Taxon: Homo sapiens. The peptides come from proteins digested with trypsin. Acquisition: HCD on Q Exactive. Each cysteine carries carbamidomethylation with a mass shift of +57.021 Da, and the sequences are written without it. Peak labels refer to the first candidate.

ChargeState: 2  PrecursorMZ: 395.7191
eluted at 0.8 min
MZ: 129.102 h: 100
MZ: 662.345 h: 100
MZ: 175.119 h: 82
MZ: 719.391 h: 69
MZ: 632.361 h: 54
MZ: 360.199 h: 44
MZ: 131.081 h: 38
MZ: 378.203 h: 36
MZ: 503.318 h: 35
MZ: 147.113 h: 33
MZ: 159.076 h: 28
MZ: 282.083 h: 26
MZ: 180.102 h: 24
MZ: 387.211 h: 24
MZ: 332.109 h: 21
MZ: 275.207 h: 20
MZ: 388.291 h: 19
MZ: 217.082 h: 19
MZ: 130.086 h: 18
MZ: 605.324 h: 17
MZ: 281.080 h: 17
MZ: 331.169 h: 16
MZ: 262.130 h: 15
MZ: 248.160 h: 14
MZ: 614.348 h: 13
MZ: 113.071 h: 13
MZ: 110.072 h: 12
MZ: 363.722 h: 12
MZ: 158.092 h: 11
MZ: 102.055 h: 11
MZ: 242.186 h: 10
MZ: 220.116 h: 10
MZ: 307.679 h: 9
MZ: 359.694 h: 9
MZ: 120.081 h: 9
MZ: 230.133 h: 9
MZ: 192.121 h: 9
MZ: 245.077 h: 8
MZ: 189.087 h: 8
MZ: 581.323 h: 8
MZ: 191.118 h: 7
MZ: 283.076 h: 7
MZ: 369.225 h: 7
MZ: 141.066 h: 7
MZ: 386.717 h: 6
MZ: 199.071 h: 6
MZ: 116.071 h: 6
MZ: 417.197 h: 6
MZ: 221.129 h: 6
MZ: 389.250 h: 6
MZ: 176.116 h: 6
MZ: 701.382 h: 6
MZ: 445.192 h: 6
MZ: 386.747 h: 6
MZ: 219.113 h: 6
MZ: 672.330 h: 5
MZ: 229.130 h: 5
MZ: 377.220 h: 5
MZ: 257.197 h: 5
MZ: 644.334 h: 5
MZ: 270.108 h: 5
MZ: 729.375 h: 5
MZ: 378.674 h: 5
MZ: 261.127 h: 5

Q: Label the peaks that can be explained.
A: 147.113 is y1, 275.207 is y2, 388.291 is y3, 503.318 is y4, 632.361 is y5, 719.391 is y6, 360.199 is y6^2, 159.076 is b2, 129.102 is y1-18, 130.086 is y1-17, 257.197 is y2-18, 614.348 is y5-18, 307.679 is y5-18^2, 701.382 is y6-18, 141.066 is b2-18, 270.108 is b3-18, 131.081 is a2, 386.717 is parent-18^2, 332.109 is internal SED, 445.192 is internal SEDL, 102.055 is E immonium

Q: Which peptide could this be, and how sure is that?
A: ASEDLKK
Estimated probability: 99%

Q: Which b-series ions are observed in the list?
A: b2.